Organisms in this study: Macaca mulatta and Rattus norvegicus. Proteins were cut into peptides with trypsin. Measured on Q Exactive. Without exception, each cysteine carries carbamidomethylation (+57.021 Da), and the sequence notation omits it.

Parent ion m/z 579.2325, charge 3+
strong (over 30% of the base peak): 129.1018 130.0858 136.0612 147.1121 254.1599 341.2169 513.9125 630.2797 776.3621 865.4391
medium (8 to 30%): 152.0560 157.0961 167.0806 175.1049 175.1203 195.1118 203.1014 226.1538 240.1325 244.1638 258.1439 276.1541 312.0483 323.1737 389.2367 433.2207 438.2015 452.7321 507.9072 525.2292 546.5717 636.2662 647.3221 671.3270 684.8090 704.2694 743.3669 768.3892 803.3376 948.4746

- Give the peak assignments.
  y1-H2O = 129.1018; b2 = 254.1599; y1-NH3 = 130.0858; y1 = 147.1121; y6 = 776.3621; y2-H2O = 258.1439; y5 = 647.3221; y2 = 276.1541; y3 = 389.2367; y7^2 = 452.7321; p-H3PO4^3 = 546.5717

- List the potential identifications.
  RPS[+79.9663]ES[+79.9663]DKEEELEK
Probability: 0.99

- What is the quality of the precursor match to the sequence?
  The mass error is +0.4 ppm, as the calculated m/z is 579.2323.

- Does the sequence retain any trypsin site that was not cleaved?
  Missed cleavage count: 1; located after K7.

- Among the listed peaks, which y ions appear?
  y1, y2, y3, y5, y6 and y7.

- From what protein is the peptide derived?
  A-kinase anchor protein 12 (Akap12, Q5QD51, Rattus norvegicus), residues 612 to 624.